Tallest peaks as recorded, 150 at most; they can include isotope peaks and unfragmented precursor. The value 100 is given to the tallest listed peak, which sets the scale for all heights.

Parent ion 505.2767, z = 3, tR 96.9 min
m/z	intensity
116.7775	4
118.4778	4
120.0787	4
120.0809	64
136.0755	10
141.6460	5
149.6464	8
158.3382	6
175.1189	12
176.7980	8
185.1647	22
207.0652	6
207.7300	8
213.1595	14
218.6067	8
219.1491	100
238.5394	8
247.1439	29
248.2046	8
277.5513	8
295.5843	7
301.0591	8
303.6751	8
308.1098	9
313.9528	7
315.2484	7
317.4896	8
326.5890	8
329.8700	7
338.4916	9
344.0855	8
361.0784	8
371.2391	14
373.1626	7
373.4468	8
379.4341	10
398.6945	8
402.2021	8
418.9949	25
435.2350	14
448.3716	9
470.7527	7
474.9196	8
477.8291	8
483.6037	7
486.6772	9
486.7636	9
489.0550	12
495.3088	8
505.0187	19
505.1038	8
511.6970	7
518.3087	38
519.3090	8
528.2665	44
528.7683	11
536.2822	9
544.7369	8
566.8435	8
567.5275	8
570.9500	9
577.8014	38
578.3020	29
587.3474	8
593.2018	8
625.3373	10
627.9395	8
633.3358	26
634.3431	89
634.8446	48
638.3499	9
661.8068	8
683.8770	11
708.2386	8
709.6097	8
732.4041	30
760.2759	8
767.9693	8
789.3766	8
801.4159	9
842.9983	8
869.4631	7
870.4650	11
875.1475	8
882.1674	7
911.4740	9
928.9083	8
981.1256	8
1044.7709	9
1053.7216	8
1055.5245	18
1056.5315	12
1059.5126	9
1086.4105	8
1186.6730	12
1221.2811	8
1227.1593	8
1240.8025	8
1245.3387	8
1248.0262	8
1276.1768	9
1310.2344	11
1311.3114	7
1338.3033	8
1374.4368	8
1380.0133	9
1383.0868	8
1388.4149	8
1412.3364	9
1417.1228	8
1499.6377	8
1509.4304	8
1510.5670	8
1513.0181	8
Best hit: FVLVADHVDFPVR [0.99]
PTMs: none | Theoretical neutral mass: 1512.8089 Da | Precursor mass error: -0.4 ppm | Matched intensity: 48% | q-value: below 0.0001 | Taxon: Chlamydomonas reinhardtii | Observed mass: 1512.808 Da
What each peak is:
- y1, 175.1189
- y3, 371.2391
- y4, 518.3087
- y5, 633.3358
- y6, 732.4041
- y7, 869.4631
- y7^2, 435.2350
- y9, 1055.5245
- y9^2, 528.2665
- y10^2, 577.8014
- y11^2, 634.3431
- y12^2, 683.8770
- b2, 247.1439
- y11-H2O^2, 625.3373
- a2, 219.1491
- int(VL-CO), 185.1647
- int(VL), 213.1595
- Imm-F, 120.0809
- y4+i, 519.3090
- y9^2+i, 528.7683
- y10^2+i, 578.3020
- y11^2+i, 634.8446
- y9+i, 1056.5315

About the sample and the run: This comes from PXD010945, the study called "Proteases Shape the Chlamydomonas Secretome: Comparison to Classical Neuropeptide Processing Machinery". Species sampled: Chlamydomonas reinhardtii. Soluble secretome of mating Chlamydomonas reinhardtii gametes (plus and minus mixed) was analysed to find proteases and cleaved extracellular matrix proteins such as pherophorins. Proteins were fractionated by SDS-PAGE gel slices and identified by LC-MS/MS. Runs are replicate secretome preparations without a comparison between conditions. Sample conditions: material: soluble secretome of mating gametes; extract: SDS-PAGE gel slice, tryptic digest. The proteins were cleaved with trypsin. Source instrument: Orbitrap Fusion.